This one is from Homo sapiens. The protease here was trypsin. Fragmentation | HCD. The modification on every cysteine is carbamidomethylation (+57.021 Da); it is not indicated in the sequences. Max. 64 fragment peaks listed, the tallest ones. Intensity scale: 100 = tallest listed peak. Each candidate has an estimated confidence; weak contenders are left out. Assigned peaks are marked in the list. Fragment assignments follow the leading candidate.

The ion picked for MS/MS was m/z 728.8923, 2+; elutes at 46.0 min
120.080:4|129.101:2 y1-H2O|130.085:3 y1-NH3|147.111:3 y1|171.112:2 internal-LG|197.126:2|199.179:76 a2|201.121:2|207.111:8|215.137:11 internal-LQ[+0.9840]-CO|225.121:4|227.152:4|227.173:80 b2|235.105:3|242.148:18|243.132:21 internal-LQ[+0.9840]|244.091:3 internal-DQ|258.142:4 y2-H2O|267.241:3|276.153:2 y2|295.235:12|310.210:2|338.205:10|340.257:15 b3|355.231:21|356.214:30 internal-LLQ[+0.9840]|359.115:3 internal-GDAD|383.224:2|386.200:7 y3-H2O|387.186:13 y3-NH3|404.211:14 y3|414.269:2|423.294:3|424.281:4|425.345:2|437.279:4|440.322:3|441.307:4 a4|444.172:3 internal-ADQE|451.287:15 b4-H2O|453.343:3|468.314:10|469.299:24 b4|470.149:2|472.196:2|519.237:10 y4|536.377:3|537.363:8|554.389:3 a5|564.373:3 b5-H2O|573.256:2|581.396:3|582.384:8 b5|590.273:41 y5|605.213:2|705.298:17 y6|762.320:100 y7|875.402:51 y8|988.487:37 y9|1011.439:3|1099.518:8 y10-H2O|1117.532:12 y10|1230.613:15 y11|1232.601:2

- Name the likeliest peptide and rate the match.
  1. ILLQ[+0.9840]LLGDADQEK, confident

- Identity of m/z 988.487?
  Assignment for m/z 988.487: y9, i.e. the last 9 residues (LLGDADQEK), charge 1+.

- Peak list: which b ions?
  b2, b3, b4 and b5.

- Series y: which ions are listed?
  y1, y2, y3, y4, y5, y6, y7, y8, y9, y10 and y11.